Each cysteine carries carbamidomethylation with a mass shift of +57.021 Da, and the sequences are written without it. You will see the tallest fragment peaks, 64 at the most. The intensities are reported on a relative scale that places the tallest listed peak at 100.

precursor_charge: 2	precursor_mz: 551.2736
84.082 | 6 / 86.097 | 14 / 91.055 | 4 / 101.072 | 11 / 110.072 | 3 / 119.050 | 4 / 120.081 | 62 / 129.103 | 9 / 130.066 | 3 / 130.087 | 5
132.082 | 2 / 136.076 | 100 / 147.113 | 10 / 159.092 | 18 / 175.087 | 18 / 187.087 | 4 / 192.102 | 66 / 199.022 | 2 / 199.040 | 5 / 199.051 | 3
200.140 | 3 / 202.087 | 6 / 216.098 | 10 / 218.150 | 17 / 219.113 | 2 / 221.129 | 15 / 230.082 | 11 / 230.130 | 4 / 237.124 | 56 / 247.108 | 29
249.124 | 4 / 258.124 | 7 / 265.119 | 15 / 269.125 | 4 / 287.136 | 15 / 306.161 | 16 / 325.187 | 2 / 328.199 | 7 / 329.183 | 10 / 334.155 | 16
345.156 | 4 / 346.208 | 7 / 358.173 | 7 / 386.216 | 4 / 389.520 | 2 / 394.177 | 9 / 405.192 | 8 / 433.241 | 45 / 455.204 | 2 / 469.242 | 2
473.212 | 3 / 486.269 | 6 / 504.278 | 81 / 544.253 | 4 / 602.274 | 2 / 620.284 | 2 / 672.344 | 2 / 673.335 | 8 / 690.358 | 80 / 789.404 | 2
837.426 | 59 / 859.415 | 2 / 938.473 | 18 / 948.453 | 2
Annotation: 84.082 K-NH3 immonium, 101.072 Q immonium, 120.081 F immonium, 129.103 y1-H2O, 130.087 y1-NH3, 136.076 Y immonium, 147.113 y1, 159.092 W immonium, 200.140 y2-H2O, 216.098 internal-SQ, 218.150 y2, 221.129 internal-TF-CO, 230.130 internal-WA-CO, 237.124 a2, 247.108 b2-H2O, 249.124 internal-TF, 258.124 internal-WA, 265.119 b2, 269.125 internal-ASQ-H2O, 287.136 internal-ASQ, 306.161 internal-FW-CO, 328.199 y3-H2O, 329.183 y3-NH3, 334.155 internal-FW, 345.156 internal-WAS, 346.208 y3, 358.173 internal-ASQA, 394.177 b3-H2O, 405.192 internal-FWA, 433.241 y4, 473.212 internal-WASQ, 486.269 y5-H2O, 504.278 y5, 672.344 y6-H2O, 673.335 y6-NH3, 690.358 y6, 837.426 y7, 938.473 y8
Matches:
  YTFWASQAK (confidence 0.99)
Modified residues: none; Elemental formula: C53H72N12O14; Bond coverage: 8 of 8; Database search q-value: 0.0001; From protein: Rubrerythrin (rbr, A0A0B7GXI4); Position in protein: 27-35

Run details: Conditions of this sample: organism: Treponema phagedenis; material: cell pellet. Protease: trypsin. Acquisition instrument: Q Exactive.